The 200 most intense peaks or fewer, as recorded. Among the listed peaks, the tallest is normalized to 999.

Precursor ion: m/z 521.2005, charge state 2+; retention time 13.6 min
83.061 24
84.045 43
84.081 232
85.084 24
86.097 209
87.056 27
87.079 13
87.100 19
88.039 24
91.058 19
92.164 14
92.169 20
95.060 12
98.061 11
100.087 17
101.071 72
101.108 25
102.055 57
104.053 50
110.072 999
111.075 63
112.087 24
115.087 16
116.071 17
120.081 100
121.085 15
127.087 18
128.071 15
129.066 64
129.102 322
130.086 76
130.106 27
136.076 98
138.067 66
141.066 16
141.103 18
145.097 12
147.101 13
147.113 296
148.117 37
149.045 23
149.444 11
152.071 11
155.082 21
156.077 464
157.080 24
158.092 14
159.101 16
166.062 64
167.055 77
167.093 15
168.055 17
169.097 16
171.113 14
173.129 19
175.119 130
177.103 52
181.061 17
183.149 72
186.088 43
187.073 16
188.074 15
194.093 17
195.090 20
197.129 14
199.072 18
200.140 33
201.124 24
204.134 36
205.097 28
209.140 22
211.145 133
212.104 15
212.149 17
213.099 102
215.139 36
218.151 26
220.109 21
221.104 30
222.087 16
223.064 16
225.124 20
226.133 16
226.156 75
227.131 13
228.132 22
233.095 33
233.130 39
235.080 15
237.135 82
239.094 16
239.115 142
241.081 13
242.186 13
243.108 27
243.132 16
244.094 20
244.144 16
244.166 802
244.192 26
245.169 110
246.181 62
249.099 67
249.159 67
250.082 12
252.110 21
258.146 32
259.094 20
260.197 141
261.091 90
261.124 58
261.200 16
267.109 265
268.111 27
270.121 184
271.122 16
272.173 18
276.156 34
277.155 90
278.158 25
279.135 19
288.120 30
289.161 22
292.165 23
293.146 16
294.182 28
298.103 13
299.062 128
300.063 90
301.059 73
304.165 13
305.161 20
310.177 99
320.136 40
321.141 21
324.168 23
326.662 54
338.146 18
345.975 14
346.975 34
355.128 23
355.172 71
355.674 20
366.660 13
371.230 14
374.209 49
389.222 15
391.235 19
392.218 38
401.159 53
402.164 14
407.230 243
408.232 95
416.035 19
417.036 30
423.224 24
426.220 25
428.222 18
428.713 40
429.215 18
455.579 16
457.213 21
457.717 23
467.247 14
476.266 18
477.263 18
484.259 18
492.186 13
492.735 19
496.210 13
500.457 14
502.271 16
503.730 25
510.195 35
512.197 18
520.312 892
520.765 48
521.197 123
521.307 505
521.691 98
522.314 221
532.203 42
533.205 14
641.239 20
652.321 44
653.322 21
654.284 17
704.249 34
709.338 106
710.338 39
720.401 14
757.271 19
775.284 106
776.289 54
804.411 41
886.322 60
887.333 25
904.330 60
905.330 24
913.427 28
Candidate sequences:
1. HEAGDMMGGH: 99%
Mods: none; Molecular formula: C40H60N14O15S2; Precursor error: +5.8 ppm; Matched intensity: 28%; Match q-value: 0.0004; Protein: Cathepsin B (Ctsb, P10605); Protein's organism: Mus musculus; Specificity: one end was not made by the enzyme; Order not shown by the fragments: G4-D5
Ion assignments: 110.072: immonium H, 156.077: y1, 267.109: b2, 270.121: y3, 239.115: a2, 521.197: precursor++, 775.284: y8, 213.099: y2, 249.099: b2-H2O, 138.067: y1-H2O, 111.075: immonium H isotope, 886.322: b9, 904.330: y9, 102.055: immonium E, 776.289: y8 isotope, 401.159: y4, 104.053: immonium M, 84.045: immonium E-H2O, 532.203: y5, 320.136: b3-H2O, 510.195: b5, 704.249: y7, 268.111: b2 isotope, 887.333: b9 isotope, 905.330: y9 isotope, 88.039: immonium D, 157.080: y1 isotope, 252.110: y3-H2O, 641.239: b6, 244.094: int. AGD, 195.090: y2-H2O, 757.271: y8-H2O, 338.146: b3, 512.197: precursor-H2O++, 271.122: y3 isotope, 402.164: y4 isotope, 533.205: y5 isotope, 492.186: b5-H2O

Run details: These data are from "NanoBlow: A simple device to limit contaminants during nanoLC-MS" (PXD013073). The sample under study is from Mus musculus. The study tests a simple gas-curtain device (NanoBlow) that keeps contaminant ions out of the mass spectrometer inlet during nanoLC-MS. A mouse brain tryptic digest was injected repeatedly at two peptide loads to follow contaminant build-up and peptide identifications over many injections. Experimental condition: material: brain tryptic digest; dose: 100 ng peptide injected. Enzyme: trypsin. Acquisition: HCD on Q Exactive.